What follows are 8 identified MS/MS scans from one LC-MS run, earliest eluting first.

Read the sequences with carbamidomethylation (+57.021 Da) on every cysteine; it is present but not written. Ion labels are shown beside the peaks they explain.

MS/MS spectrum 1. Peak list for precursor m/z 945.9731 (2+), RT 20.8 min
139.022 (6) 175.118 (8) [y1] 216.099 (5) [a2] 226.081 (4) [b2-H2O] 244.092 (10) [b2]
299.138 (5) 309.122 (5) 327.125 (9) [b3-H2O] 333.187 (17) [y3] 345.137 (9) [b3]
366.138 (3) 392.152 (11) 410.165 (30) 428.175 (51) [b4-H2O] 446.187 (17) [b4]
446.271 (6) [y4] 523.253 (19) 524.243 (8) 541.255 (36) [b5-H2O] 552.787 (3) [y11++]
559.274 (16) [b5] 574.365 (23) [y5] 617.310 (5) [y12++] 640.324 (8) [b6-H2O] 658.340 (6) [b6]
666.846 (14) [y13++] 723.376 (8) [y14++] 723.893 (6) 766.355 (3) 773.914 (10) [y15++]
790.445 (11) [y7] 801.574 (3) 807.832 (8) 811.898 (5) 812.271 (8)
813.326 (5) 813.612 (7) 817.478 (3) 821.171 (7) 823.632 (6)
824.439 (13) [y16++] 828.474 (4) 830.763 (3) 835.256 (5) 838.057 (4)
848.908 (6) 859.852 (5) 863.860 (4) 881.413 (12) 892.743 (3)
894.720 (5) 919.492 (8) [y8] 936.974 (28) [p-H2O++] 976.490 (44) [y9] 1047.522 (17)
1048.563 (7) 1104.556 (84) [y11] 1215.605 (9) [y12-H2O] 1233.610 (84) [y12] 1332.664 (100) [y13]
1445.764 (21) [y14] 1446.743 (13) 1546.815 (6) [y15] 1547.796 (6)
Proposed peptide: ENTTIVEGAGETDKISAR, near certain, 99%
Backbone bonds with an ion: 13 of 17
From protein: Chaperonin GroEL (groEL, P28598)
Protein positions: 326-343
Taxon: Bacillus subtilis
Precursor neutral mass: 1889.932 Da

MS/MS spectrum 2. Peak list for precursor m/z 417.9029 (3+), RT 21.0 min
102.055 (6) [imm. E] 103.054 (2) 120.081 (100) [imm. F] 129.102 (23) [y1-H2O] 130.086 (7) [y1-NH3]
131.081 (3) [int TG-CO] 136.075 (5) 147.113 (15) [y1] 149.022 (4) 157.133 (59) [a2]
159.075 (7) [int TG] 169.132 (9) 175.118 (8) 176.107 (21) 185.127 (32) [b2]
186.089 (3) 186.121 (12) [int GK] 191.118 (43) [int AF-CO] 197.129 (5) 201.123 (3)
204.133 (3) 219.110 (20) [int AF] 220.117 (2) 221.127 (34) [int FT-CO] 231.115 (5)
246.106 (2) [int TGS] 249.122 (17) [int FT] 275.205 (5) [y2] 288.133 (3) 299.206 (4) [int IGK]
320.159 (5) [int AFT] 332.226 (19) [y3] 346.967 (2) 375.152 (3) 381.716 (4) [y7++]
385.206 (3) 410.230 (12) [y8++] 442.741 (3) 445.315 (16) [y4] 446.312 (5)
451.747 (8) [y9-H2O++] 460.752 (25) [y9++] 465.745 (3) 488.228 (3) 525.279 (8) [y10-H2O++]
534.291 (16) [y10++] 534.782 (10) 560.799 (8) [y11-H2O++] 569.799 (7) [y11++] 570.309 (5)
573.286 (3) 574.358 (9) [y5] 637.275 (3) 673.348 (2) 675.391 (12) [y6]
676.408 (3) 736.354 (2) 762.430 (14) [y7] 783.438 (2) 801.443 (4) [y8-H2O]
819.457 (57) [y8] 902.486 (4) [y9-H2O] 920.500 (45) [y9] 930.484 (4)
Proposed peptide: IAFTGSTEIGKK, near certain, 99%
Backbone bonds with an ion: 11 of 11
From protein: Putative aldehyde dehydrogenase DhaS (dhaS, O34660)
Protein positions: 240-251
Taxon: Bacillus subtilis
Precursor neutral mass: 1250.687 Da

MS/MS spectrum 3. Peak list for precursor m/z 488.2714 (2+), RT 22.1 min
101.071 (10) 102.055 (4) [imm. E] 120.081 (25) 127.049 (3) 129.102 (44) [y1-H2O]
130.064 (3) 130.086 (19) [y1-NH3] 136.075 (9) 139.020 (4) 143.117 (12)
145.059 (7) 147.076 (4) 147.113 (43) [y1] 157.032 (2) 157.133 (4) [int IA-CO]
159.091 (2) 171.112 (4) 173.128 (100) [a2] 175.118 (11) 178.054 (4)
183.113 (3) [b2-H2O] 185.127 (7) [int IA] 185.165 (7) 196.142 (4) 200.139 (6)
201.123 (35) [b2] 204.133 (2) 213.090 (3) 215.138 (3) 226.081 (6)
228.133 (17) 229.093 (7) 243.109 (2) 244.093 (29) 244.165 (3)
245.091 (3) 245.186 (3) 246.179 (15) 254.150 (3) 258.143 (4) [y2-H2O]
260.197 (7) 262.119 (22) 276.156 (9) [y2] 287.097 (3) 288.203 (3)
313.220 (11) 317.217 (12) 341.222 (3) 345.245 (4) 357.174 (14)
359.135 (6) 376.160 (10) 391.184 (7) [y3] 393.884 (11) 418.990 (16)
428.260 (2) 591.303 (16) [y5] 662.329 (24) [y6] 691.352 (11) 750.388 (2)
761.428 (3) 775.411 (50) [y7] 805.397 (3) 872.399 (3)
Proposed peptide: TVIASLDEK, near certain, 99%
Backbone bonds with an ion: 6 of 8
From protein: Uncharacterized sugar epimerase YhfK (yhfK, O07609)
Protein positions: 183-191
Taxon: Bacillus subtilis
Precursor neutral mass: 974.528 Da

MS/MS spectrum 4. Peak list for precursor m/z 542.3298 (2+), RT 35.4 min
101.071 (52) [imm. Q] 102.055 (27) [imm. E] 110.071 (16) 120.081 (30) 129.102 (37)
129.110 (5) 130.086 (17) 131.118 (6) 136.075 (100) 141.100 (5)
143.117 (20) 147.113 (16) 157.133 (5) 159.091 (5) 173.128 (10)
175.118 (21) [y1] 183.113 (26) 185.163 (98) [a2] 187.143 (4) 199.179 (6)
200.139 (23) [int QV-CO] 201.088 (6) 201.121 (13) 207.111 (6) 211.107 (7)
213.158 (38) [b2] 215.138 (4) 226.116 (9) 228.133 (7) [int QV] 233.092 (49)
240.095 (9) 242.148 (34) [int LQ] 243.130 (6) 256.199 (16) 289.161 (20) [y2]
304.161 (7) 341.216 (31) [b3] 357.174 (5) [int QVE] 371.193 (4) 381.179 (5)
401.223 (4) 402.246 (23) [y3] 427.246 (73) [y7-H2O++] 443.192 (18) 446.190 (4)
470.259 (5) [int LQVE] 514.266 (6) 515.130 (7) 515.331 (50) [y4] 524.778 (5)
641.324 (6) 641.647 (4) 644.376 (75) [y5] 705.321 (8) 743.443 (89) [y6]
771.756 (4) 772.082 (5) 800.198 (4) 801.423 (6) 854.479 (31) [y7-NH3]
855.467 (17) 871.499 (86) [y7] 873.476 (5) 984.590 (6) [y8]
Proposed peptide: VLQVELINR, near certain, 99%
Backbone bonds with an ion: 8 of 8
From protein: Stage 0 sporulation protein YaaT (yaaT, P37541)
Protein positions: 244-252
Taxon: Bacillus subtilis
Precursor neutral mass: 1082.645 Da

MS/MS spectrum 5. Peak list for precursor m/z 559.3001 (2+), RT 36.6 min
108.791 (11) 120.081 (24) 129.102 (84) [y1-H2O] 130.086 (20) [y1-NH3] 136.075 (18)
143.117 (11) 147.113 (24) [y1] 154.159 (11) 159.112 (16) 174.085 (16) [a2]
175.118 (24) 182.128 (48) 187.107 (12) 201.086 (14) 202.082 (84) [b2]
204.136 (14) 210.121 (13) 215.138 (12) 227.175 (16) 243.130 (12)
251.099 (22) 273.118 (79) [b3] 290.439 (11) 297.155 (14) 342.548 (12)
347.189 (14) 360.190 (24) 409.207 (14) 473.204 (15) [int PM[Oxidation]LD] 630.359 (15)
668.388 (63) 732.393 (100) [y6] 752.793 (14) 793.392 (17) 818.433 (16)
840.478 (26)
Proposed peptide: NSAIPM[Oxidation]LDLK, very likely, 90%
Backbone bonds with an ion: 4 of 9
From protein: 2,3,4,5-tetrahydropyridine-2,6-dicarboxylate N-acetyltransferase (dapH, O34981)
Protein positions: 79-88
Taxon: Bacillus subtilis
Precursor neutral mass: 1116.586 Da

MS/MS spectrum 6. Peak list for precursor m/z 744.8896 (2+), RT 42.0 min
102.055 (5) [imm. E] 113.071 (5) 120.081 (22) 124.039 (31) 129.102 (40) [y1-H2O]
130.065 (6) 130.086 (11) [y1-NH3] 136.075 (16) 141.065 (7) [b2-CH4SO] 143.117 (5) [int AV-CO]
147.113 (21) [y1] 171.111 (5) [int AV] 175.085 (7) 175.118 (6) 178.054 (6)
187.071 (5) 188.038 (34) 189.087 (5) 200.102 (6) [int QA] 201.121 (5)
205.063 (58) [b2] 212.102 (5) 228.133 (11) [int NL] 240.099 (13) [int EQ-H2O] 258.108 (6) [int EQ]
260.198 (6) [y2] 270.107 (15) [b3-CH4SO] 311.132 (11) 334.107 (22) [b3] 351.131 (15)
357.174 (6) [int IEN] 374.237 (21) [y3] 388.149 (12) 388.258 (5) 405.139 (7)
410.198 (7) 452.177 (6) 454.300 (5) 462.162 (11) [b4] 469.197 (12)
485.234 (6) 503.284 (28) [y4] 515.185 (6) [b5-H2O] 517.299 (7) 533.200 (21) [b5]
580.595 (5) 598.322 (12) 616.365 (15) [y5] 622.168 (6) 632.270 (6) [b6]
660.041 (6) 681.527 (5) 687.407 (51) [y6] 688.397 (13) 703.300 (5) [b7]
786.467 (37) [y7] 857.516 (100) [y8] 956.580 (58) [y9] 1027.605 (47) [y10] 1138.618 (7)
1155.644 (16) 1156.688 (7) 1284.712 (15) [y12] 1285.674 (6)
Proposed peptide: GM[Oxidation]EQAVAVAIENLK, near certain, 99%
Backbone bonds with an ion: 12 of 13
Precursor neutral mass: 1487.765 Da

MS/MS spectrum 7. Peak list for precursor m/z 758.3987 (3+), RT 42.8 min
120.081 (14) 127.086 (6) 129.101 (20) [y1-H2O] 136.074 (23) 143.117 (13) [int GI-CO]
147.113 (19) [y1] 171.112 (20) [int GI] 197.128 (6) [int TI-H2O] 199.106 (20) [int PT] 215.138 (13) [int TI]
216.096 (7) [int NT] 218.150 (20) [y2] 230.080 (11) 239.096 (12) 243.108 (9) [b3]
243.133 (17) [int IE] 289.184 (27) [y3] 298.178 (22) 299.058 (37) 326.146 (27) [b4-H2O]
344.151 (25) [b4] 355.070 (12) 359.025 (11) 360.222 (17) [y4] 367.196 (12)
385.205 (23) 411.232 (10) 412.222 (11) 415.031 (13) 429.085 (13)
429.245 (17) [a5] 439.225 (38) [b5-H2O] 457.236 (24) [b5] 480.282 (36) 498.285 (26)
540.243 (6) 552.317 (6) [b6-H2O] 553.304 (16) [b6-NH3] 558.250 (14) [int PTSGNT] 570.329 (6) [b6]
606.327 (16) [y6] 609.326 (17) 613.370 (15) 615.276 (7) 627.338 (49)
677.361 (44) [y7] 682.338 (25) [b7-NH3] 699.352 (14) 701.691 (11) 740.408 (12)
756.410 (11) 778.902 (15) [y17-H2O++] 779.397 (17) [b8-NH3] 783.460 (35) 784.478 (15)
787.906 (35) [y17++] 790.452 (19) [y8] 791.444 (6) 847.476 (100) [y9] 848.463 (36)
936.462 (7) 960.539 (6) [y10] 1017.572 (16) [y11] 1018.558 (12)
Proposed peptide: AGNTIIEPTSGNTGIGLAM[Oxidation]VAAAK, near certain, 99%
Backbone bonds with an ion: 15 of 23
From protein: Cysteine synthase (cysK, P37887)
Protein positions: 64-87
Taxon: Bacillus subtilis
Precursor neutral mass: 2272.174 Da

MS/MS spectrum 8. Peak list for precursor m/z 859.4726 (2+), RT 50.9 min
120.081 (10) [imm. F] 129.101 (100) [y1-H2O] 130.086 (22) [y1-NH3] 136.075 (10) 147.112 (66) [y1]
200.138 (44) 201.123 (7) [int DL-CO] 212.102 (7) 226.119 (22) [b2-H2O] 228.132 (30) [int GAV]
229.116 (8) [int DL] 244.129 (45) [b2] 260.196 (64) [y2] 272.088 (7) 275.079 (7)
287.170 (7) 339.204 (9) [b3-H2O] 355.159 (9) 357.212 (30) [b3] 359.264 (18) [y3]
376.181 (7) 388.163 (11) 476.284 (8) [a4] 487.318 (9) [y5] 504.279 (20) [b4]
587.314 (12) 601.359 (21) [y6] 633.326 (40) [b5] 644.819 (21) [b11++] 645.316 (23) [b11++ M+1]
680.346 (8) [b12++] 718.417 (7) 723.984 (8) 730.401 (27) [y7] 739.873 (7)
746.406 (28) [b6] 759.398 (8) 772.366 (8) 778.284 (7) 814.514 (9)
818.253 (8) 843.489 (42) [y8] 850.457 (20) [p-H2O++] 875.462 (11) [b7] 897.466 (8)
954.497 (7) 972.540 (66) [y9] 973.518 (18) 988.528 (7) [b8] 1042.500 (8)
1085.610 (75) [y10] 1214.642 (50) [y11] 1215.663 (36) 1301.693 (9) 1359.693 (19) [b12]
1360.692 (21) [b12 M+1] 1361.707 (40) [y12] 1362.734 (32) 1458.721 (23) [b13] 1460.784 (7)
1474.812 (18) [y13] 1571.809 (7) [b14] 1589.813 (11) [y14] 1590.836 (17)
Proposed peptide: KDLFELELENGAVLK, near certain, 99%
Backbone bonds with an ion: 14 of 14
From protein: NADH dehydrogenase (ahpF, P42974)
Protein positions: 292-306
Taxon: Bacillus subtilis
Precursor neutral mass: 1716.931 Da

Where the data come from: This one is from Bacillus subtilis. Recorded for this sample: strain: NCIB3610. Proteolytic enzyme: trypsin. The mass spectrometer used for acquisition was Q Exactive.